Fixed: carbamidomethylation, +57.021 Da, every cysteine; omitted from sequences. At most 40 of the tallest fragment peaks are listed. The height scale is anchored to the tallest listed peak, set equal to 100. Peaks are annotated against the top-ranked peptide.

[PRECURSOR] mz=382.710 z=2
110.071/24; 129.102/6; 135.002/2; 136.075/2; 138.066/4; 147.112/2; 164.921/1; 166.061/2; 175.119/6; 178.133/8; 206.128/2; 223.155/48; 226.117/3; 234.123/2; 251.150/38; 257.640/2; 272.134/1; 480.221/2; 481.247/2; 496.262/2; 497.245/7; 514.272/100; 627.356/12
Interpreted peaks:
imm(H): 110.07
y1: 175.12
a2: 223.16
int. PQ: 226.12
b2: 251.15
y4 2+: 257.64
y2-NH3: 272.13
y4-H2O: 496.26
y4-NH3: 497.25
y4: 514.27
y5: 627.36
Sequences that fit: {"HLPQNR": "strong, 90%"}
Mods: none
Matched intensity: 88%
Taxon: Homo sapiens
Measured neutral mass: 763.405 Da

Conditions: Taxonomy: Homo sapiens. Proteins were digested with trypsin. Fragmentation by HCD.